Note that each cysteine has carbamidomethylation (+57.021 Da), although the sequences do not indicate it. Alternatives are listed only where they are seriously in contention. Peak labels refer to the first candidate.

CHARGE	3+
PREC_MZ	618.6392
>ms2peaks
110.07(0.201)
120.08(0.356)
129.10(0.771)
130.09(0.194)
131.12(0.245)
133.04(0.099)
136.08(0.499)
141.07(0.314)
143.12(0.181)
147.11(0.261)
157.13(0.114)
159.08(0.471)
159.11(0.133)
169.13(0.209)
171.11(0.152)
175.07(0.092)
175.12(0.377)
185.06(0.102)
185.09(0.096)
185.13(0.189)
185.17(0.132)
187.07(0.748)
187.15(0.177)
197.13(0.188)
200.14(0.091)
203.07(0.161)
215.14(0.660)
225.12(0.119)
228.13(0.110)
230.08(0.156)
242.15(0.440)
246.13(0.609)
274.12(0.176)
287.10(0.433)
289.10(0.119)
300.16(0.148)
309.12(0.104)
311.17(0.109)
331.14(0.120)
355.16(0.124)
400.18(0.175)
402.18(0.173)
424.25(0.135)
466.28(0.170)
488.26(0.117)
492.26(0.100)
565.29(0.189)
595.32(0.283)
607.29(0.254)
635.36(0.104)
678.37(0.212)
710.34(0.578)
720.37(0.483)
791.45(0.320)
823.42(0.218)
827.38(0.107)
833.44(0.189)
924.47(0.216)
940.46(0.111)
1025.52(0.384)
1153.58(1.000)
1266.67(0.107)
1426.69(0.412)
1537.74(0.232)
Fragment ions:
129.10  y1-H2O
130.09  y1-NH3
133.04  immonium C(cam)
136.08  immonium Y
147.11  y1
159.08  a2
187.07  b2
242.15  internal IGA
300.16  b3
331.14  internal CIG
402.18  internal LQC
466.28  y3
595.32  y4
710.34  y5
823.42  y6
924.47  y7
1025.52  y8
1153.58  y10
1266.67  y11
1426.69  y12
1537.74  y13-NH3
Call: GELQCIGATTLDEYRK
Confidence in the match: leaning, 70%
Competing matches: GELQCIGATTIDEYRK (doubtful, 30%)
Measured neutral mass: 1852.896 Da

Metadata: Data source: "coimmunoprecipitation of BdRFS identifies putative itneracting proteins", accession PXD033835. Source species: Brachypodium distachyon. The study looks for proteins that interact with the Brachypodium distachyon Regulator of Stress and Flowering protein (BdRFS) in healthy leaf tissue. An N-terminally His-SUMO-tagged BdRFS, truncated by its first 45 residues to make it soluble, was used as bait for co-immunoprecipitation, and the eluted proteins were identified by LC-MS/MS. Sample conditions: material: leaf; health: healthy; extract: co-immunoprecipitation eluate, in-gel trypsin digest. Protease used: trypsin. Measurements were performed with Q Exactive HF as the instrument. Note that fragments of known charge are reported as if singly charged.